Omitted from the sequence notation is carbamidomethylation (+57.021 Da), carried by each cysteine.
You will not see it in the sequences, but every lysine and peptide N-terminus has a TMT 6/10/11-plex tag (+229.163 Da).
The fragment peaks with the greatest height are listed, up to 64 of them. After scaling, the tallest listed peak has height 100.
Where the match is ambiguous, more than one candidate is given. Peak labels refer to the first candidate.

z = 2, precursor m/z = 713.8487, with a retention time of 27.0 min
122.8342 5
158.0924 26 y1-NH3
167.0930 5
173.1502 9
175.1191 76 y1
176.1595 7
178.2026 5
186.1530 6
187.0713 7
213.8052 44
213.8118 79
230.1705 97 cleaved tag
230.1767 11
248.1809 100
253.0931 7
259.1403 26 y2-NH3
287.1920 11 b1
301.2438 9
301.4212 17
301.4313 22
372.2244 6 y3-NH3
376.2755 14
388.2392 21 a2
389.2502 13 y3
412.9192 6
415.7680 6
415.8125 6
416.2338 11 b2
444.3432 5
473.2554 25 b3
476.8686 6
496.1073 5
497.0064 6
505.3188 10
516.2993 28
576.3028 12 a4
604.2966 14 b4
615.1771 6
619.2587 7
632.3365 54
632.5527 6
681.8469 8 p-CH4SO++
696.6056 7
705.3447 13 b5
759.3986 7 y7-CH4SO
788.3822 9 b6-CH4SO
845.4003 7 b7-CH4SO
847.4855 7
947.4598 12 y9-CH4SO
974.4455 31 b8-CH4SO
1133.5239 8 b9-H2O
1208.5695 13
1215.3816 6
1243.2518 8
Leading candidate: GEGMTM[+15.9949]GELTR
ID confidence: very high, 99%
Mods: oxidation on M6 | Monoisotopic mass: 1425.6795 Da | Cleavages seen: 7 of 10 | Source protein: Modulator of apoptosis 1 (Moap1, Q9ERH6) | Neutral mass: 1425.683 Da

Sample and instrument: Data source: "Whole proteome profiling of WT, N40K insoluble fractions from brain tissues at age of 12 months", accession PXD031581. The material is from Mus musculus. Sample conditions: run type: fraction series; material: hippocampus; time: 12 months of age; extract: RIPA-insoluble fraction (8 M urea, 2% SDS); tmt mix: wild type and N40K transgenic; fraction: 32. Proteins were proteolysed with trypsin. Instrument: Q Exactive HF; fragmentation: HCD.